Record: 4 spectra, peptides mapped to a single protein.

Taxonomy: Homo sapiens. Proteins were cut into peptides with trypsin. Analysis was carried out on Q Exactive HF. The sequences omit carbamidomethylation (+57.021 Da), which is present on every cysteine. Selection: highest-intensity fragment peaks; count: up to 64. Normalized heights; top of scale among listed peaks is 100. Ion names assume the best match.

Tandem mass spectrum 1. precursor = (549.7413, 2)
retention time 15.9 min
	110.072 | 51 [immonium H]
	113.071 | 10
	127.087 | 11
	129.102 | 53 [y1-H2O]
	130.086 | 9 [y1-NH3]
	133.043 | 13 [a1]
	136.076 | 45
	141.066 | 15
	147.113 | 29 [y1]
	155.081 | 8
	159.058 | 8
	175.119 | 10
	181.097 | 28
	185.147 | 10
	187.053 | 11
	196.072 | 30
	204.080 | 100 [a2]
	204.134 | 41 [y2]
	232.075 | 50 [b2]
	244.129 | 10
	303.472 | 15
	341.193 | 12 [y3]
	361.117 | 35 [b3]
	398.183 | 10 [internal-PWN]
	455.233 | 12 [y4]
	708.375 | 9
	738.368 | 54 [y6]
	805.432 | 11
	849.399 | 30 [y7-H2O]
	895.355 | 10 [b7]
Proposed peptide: CAEPWNHGK (99%)

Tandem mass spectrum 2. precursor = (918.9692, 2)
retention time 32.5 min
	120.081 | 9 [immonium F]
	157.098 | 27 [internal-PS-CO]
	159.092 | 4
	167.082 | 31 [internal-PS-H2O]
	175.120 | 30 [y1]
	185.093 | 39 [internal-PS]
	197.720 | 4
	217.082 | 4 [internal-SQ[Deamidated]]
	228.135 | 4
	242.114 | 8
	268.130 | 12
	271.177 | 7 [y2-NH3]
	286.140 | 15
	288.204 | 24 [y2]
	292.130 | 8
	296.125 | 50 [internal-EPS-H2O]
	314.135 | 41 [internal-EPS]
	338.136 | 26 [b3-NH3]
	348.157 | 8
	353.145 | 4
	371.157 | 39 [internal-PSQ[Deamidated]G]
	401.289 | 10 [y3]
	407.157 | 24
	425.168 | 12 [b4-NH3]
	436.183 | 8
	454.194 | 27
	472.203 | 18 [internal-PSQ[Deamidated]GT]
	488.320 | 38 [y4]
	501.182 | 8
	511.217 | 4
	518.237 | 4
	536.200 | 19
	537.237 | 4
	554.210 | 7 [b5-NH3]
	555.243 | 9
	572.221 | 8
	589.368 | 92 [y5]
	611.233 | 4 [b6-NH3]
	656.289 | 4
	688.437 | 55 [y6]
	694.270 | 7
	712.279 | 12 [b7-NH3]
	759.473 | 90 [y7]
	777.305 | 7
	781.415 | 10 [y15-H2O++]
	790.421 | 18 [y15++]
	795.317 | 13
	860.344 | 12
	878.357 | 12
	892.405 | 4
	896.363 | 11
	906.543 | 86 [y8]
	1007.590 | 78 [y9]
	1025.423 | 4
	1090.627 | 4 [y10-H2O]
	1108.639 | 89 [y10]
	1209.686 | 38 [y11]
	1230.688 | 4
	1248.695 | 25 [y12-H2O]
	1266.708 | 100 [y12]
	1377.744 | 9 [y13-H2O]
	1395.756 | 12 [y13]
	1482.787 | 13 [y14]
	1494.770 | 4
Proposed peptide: QEPSQ[Deamidated]GTTTFAVTSILR (99%)

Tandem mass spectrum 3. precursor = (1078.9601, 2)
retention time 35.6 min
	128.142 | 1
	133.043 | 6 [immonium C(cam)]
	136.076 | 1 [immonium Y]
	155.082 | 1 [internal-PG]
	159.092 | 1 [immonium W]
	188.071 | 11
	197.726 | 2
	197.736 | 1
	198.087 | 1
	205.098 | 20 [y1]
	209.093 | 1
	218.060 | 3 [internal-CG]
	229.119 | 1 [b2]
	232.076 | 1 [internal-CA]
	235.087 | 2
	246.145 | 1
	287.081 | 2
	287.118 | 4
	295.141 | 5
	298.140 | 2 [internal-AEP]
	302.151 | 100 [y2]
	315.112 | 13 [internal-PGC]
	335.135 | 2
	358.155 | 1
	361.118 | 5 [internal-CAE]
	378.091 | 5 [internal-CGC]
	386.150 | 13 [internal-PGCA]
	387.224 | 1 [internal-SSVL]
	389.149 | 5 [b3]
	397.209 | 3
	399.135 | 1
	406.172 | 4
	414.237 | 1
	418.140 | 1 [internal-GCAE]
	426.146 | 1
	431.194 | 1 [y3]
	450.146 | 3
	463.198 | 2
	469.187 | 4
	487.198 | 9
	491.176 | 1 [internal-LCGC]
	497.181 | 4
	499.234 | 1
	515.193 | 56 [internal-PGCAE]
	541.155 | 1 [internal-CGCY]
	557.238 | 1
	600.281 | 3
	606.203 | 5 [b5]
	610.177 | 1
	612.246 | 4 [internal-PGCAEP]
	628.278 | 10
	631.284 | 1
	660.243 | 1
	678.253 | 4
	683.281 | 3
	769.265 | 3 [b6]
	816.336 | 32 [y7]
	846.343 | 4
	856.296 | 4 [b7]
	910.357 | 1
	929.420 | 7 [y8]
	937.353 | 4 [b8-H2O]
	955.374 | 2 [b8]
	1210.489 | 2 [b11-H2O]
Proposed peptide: DLCGCYSVSSVLPGCAEPW (99%)

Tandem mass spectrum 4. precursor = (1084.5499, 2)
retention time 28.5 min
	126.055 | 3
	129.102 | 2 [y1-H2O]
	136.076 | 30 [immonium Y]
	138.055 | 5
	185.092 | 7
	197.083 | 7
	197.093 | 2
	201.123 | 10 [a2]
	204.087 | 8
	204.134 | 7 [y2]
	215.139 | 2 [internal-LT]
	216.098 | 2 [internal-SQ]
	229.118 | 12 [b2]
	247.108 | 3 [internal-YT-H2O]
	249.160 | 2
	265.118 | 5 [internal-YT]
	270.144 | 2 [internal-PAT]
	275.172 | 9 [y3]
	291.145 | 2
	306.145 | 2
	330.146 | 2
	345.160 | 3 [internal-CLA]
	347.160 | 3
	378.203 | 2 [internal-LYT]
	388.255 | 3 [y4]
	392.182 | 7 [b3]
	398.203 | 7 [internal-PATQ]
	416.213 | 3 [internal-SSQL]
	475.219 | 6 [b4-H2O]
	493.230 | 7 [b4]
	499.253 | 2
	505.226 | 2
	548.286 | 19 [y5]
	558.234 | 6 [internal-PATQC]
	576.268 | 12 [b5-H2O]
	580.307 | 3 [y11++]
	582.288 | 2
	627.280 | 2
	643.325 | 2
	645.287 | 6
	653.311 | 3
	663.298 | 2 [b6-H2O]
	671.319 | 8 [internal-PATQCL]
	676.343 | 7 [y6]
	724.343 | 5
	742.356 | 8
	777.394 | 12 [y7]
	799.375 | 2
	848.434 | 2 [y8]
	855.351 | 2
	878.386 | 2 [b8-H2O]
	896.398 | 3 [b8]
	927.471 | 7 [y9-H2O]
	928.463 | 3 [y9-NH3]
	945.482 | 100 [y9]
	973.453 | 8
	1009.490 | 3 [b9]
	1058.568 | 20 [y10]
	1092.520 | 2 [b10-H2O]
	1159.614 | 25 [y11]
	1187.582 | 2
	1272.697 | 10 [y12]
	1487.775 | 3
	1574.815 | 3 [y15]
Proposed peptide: DLYTTSSQLTLPATQCLAGK (99%)

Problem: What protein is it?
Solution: Immunoglobulin heavy constant alpha 1 (IGHA1, P01876).

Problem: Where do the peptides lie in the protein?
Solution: DLYTTSSQLTLPATQCLAGK (62-81), DLCGCYSVSSVLPGCAEPW (178-196), CAEPWNHGK (192-200), QEPSQGTTTFAVTSILR (283-299).

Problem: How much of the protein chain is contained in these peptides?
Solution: Coverage = 60/398 residues = 15%.